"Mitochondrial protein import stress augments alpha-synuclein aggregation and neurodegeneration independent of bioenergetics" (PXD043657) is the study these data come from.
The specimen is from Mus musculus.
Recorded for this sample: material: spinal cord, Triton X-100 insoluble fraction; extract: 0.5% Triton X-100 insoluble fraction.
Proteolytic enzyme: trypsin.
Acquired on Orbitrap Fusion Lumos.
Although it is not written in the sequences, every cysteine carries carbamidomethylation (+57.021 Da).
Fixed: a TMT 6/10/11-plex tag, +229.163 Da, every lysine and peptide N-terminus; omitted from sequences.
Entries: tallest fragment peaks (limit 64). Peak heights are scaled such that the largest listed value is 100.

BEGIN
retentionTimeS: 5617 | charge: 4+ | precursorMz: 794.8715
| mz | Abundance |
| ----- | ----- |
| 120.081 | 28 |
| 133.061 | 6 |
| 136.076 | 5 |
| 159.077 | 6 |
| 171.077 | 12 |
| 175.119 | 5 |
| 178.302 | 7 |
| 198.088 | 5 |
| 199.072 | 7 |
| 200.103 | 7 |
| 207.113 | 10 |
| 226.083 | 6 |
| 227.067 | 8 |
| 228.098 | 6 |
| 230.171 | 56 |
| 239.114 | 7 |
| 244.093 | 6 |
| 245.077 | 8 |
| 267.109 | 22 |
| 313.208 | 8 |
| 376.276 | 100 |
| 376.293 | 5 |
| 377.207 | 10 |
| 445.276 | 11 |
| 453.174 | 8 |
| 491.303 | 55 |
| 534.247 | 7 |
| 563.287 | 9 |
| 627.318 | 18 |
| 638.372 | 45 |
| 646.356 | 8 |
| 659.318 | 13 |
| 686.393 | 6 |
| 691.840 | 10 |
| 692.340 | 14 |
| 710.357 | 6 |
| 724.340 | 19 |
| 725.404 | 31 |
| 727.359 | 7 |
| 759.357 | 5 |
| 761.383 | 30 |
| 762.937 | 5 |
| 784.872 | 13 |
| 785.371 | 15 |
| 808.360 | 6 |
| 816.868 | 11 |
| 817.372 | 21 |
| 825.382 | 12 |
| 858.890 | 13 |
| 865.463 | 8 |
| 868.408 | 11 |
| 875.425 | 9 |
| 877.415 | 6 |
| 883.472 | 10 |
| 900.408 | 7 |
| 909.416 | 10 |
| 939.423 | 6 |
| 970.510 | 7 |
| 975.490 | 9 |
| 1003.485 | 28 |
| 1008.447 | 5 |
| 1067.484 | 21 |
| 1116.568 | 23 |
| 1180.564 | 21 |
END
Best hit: M[+15.9949]WFDNQIHEADTTEDQSGTSFDK (confident)
Modified residues: oxidation on M1
Elemental formula: C131[13C]8H204N32[15N]2O49S
Precursor error: +3.9 ppm
Explained intensity: 73%
Bond coverage: 16 of 22
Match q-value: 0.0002
Organism: Mus musculus
Precursor neutral mass: 3175.457 Da
Order taken from the database: E9-A10, T12-Q16, G18-T19
Peak assignments: 120.081 [F immonium]; 159.077 [int(GT)]; 227.067 [int(ED-18)]; 230.171 [intact tag]; 239.114 [int(HE-28)]; 244.093 [int(DQ)]; 245.077 [int(ED)]; 267.109 [int(HE)]; 376.276 [y1]; 377.207 [b1]; 453.174 [int(HEAD)]; 491.303 [y2]; 563.287 [b2]; 638.372 [y3]; 646.356 [b3-64]; 659.318 [b8^2]; 692.340 [b3-18]; 710.357 [b3]; 725.404 [y4]; 759.357 [b10^2]; 761.383 [b4-64]; 808.360 [b11-17^2]; 816.868 [b11^2]; 817.372 [b11^2 M+1]; 825.382 [b4]; 858.890 [b12-17^2]; 865.463 [y6-18]; 875.425 [b5-64]; 883.472 [y6]; 939.423 [b5]; 970.510 [y7]; 1003.485 [b6-64]; 1067.484 [b6]; 1116.568 [b7-64]; 1180.564 [b7]